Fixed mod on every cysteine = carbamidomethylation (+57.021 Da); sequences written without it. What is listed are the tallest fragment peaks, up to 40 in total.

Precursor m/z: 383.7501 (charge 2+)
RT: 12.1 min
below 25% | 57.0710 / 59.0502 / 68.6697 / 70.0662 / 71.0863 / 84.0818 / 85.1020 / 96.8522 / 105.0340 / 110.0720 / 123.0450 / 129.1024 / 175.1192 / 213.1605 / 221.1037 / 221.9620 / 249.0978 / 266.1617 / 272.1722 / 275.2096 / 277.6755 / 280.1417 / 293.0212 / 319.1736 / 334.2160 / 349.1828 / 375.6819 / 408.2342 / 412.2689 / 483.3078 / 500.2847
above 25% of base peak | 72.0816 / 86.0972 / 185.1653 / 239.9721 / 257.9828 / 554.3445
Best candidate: VIAAHKK
Estimated confidence: very high, 98%
Molecular formula: C35H63N11O8
Backbone bonds with an ion: 5 of 6
Protein: 2-oxoglutarate dehydrogenase E1 component (sucA, Q9I3D3)
Protein's organism: Pseudomonas aeruginosa
Annotation: imm. V 72.0816, imm. K-NH3 84.0818, imm. L/I 86.0972, imm. H 110.0720, y1-H2O 129.1024, a2 185.1653, b2 213.1605, int HK 266.1617, y2 275.2096, y5 2+ 277.6755, int AAH 280.1417, y6 2+ 334.2160, int AAHK 408.2342, y3 412.2689, y4 483.3078, y5 554.3445

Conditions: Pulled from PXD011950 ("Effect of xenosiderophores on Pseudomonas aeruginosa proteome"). Organism: Pseudomonas aeruginosa PAO1. The study asks how Pseudomonas aeruginosa changes its proteome when it senses siderophores made by other microbes (xenosiderophores). PAO1 was grown under iron starvation with or without different xenosiderophores, and cell lysates were analysed by shotgun proteomics in biological triplicates. Conditions of this sample: strain: PAO1; material: cell lysate; medium: iron-starvation medium. Enzyme: trypsin. MS used: Q Exactive.